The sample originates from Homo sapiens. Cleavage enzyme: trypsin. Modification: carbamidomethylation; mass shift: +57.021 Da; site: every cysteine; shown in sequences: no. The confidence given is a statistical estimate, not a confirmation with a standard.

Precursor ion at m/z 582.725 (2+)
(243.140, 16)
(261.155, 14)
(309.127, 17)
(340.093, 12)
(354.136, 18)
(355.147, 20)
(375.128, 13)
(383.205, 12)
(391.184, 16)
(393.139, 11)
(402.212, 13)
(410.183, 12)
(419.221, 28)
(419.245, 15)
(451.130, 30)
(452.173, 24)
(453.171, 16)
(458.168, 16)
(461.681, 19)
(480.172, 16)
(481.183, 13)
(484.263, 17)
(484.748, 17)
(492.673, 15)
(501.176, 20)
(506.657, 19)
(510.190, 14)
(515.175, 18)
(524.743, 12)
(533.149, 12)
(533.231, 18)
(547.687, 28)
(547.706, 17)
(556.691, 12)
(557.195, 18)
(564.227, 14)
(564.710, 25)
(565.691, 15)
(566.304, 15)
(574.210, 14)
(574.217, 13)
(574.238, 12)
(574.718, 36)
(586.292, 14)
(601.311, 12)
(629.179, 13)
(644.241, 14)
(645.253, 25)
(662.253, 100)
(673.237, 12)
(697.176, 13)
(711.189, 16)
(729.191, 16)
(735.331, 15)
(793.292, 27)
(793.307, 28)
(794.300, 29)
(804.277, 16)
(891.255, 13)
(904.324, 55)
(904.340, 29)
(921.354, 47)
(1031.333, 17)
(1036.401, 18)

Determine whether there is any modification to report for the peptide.
Yes, as follows: phosphorylation on Y5.

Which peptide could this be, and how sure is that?
* ENQMY[+79.9663]GTNK | high

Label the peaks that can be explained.
y2 at 261.16, b3-H2O at 354.14, y4 at 419.22, y7-H2O++ at 452.17, prec-NH3++ at 574.21, y5-H2O at 644.24, y5 at 662.25, b5-NH3 at 729.19, y6 at 793.29, y7-NH3 at 904.32, y7 at 921.35

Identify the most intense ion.
The ion y5 gives the peak at m/z 662.253; it corresponds to the last 5 residues (YGTNK), charge 1+.

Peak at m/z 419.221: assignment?
At m/z 419.221 the ion is y4, which denotes the last 4 residues (GTNK), charge 1+.

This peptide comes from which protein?
Kinesin-like protein KIF23 (KIF23, Q02241), residues 376 to 384.